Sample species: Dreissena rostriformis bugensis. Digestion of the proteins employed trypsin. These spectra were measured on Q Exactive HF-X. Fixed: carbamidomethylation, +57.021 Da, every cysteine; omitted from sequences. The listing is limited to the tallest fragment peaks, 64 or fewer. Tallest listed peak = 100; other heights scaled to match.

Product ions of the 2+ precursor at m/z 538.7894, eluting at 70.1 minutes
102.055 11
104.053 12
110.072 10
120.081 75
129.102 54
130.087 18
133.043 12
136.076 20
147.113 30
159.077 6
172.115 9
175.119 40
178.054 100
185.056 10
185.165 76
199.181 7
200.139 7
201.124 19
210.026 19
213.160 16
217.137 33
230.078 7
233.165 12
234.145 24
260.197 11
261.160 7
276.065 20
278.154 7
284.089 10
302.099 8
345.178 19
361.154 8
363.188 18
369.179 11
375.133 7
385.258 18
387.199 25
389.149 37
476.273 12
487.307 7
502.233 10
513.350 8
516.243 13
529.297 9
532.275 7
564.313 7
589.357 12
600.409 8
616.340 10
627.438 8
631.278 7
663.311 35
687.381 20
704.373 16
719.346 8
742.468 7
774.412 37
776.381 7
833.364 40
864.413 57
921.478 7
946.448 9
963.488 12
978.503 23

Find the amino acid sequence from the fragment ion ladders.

Converting the precursor at m/z 538.7894 (2+) to neutral mass gives 1075.564 Da.

Reading the y ions from the C-terminus, with water plus a proton (19.018) as the start:
y1 147.113: +128.095 = K
y2 234.145: +87.032 = S
y3 363.188: +129.043 = E
y4 476.273: +113.085 = L/I
y5 589.357: +113.084 = L/I
y7 864.413: +275.056 = a gap consistent with C(+57.02) + D
y8 963.488: +99.075 = V
The whole peptide (MH+) lies 113.08 above the last y ion, matching L/I

Partial sequence: LV[gap 275.056]LLESK. L stands for leucine or isoleucine, which have the same mass.

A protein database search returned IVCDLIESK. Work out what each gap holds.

275.056 = C[Carbamidomethyl]D (calculated 275.058)
Peptide mass: 1075.558 Da (calculated).

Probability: 0.90
Interpreted peaks: 185.165 is a2 | 864.413 is y7 | 129.102 is y1-H2O | 389.149 is int CDL | 147.113 is y1 | 234.145 is y2 | 345.178 is y3-H2O | 130.087 is y1-NH3 | 363.188 is y3 | 213.160 is b2 | 133.043 is Imm-C(cam) | 589.357 is y5 | 963.488 is y8 | 476.273 is y4 | 102.055 is Imm-E | 502.233 is int CDLI | 375.133 is int VCD